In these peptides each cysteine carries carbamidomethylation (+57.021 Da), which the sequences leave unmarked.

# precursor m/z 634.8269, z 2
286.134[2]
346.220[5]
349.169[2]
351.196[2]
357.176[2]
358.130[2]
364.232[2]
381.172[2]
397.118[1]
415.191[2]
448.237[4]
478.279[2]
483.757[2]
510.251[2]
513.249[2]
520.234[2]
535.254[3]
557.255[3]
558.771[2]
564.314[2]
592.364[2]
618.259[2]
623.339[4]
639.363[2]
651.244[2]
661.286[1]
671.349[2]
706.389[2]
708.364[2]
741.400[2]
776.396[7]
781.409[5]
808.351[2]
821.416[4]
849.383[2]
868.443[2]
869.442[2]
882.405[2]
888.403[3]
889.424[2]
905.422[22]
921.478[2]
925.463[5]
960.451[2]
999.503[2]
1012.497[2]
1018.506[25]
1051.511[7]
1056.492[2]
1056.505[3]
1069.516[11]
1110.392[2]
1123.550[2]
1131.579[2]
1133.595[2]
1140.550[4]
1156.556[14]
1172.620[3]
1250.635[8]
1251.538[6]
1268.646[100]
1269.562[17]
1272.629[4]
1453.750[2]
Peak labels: y3 +SN[+0.9840]K (349.169); y4 +V (448.237); y9 (905.422); y10 +I (1018.506); y11 +L (1131.579); b3 +HLI (364.232); b5 +GG (478.279); b7 +LD (706.389); b8 +D (821.416); y9-17 (888.403); b3-18 (346.220); precursor (1268.646)
First choice: HLIGGLDDVSN[+0.9840]K
Conf.: good
Next best: n/a
Modified residues: deamidation on N11
Chemical formula: C54H89N15O20
Mass error: -1.2 ppm
Backbone bonds with an ion: 7 of 11
Source protein: cGMP-dependent protein kinase 1 (PRKG1, Q13976)
Taxon: Homo sapiens
Residues whose order the peaks leave open: L6-D7, S10-K12

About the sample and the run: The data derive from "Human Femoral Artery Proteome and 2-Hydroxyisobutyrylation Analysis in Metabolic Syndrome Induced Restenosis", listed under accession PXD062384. Material from Homo sapiens was analysed. Digestion: trypsin. These spectra were measured on timsTOF Pro. Processing: isotope clusters collapsed and converted to charge 1; other peaks left as measured.